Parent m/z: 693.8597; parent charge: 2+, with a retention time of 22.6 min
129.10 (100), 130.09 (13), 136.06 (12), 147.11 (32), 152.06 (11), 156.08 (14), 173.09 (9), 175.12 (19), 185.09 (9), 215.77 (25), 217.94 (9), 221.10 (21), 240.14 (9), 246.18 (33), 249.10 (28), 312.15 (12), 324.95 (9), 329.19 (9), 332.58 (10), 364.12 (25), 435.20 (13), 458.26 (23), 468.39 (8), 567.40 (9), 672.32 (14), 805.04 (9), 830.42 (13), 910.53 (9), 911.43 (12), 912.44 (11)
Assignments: 147.11: y1+ +K, 246.18: y2+ +V, 458.26: y4+ +PD, 830.42: y7+ +DKE, 329.19: b3+ +KAE, 672.32: b6+ +EVD, 129.10: y1-H2O+, 130.09: y1-NH3+, 312.15: b3-NH3+, 912.44: b8-NH3+
Top candidate: KAEEVDKEPDVK
Confidence in the match: very high
Modified residues: none | Chemical formula: C59H99N15O23 | Calculated mass: 1385.7038 Da | Bond coverage: 6 of 11 | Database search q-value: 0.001 | Residues whose order the peaks leave open: K1-E3, E4-V5, K7-E8, P9-D10

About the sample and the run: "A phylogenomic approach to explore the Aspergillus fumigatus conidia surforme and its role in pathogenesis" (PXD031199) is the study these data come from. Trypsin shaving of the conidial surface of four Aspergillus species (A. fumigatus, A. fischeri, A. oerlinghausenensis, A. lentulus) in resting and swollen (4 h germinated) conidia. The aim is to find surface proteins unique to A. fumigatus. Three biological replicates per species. Sample conditions: material: conidial surface peptides (trypsin shaving); medium: potato dextrose agar. The sample was digested using trypsin. Analysis was carried out on Q Exactive HF.